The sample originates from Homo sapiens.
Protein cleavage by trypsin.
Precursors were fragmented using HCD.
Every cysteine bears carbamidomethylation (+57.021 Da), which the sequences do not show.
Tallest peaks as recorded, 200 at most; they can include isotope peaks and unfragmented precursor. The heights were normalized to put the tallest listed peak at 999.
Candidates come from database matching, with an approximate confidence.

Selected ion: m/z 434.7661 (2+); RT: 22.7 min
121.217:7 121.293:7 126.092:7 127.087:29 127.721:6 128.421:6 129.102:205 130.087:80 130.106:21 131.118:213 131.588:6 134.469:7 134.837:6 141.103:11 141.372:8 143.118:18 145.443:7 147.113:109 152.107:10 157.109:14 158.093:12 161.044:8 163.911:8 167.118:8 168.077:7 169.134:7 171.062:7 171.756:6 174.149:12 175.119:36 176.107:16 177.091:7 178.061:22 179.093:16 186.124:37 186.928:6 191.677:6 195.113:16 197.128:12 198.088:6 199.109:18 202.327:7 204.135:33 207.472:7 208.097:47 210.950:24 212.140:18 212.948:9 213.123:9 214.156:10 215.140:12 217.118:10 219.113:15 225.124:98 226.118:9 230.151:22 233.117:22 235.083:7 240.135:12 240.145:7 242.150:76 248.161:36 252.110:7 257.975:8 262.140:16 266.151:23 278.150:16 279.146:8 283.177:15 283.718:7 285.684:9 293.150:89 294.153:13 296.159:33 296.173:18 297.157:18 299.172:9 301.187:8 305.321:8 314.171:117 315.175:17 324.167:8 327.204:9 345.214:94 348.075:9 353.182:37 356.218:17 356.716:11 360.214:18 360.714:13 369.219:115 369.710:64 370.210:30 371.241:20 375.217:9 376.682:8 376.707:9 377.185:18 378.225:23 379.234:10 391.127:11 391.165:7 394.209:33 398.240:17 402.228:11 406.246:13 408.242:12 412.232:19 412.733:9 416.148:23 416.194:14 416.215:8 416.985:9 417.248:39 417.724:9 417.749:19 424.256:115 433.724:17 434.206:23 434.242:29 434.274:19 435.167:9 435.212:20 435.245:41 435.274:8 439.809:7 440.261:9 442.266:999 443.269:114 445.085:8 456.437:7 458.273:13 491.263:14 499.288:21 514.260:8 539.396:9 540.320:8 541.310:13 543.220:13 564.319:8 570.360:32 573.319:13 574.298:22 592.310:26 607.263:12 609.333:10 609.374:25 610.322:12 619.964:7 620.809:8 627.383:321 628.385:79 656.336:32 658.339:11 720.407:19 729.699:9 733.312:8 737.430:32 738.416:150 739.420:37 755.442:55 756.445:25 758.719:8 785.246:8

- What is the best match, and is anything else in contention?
  1. LQGKPPTK (99%)

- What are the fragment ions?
  147.113,y1 +K
248.161,y2 +T
345.214,y3 +P
442.266,y4 +P
570.360,y5 +K
285.684,y5 2+
627.383,y6 +G
755.442,y7 +Q
378.225,y7 2+
242.150,b2 +LQ
299.172,b3 +G
129.102,y1-H2O
130.087,y1-NH3
230.151,y2-H2O
327.204,y3-H2O
424.256,y4-H2O
213.123,y4-NH3 2+
609.374,y6-H2O
737.430,y7-H2O
738.416,y7-NH3
369.219,y7-H2O 2+
369.710,y7-NH3 2+
225.124,b2-NH3
214.156,a2
167.118,int. PP-CO
186.124,int. GK
195.113,int. PP
199.109,int. PT
278.150,int. PPT-H2O
283.177,int. GKP
296.159,int. PPT
130.106,y1-H2O isotope
370.210,y7-NH3 2+ isotope
443.269,y4 isotope
628.385,y6 isotope
739.420,y7-NH3 isotope
756.445,y7 isotope